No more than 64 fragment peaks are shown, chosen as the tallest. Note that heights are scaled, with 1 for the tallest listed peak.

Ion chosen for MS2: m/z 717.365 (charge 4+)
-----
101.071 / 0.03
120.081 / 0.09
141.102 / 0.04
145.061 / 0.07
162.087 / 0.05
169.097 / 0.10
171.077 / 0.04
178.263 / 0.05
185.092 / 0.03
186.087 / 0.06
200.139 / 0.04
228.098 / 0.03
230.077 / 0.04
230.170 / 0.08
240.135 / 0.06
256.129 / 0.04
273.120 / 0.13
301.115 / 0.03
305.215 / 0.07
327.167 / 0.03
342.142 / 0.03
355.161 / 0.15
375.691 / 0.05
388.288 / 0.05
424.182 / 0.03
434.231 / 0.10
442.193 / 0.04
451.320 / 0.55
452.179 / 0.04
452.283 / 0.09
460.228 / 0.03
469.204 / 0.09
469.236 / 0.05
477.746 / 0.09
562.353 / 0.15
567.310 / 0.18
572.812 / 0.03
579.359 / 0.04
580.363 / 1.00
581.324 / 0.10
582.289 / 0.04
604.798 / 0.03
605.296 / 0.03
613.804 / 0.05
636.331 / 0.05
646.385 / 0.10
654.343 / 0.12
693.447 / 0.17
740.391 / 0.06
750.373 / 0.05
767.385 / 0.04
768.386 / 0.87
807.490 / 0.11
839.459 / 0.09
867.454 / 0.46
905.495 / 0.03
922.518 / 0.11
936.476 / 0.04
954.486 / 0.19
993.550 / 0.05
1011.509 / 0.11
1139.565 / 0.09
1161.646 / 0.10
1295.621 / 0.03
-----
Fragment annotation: 101.071 = imm. Q; 120.081 = imm. F; 141.102 = internal PA-CO; 145.061 = internal SG; 169.097 = internal PA; 185.092 = internal SP; 186.087 = internal GQ; 230.077 = internal DN; 240.135 = internal PAA; 256.129 = internal SPA; 273.120 = internal SGQ; 301.115 = internal ADN; 305.215 = cleaved tag; 327.167 = internal SPAA; 355.161 = internal PAAD; 451.320 = y(1); 452.283 = b(1); 469.204 = internal PAADN; 562.353 = y(2)-H2O; 567.310 = b(2); 572.812 = y(8)-NH3++; 580.363 = y(2); 581.324 = y(8)++; 582.289 = internal PAADNI; 636.331 = b(3)-H2O; 654.343 = b(3); 693.447 = y(3); 740.391 = a(4); 750.373 = b(4)-H2O; 768.386 = b(4); 807.490 = y(4); 839.459 = a(5); 867.454 = b(5); 905.495 = y(5)-NH3; 922.518 = y(5); 936.476 = b(6)-H2O; 954.486 = b(6); 993.550 = y(6); 1011.509 = b(7); 1139.565 = b(8); 1161.646 = y(8); 1295.621 = b(10)-H2O
Candidate peptides:
1. [TMTpro]-FDSNVSGQSSFGTSPAADNIEK[TMTpro] | firm, 99%
Monoisotopic mass: 2865.4278 Da
Protein's organism: Mus musculus
Observed mass: 2865.431 Da

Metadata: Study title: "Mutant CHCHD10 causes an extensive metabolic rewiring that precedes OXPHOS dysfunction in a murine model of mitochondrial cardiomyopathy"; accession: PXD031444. Biological source: Mus musculus. The sample: material: heart. For digestion, trypsin was used. MS instrument: Orbitrap Fusion Lumos | fragmentation: HCD.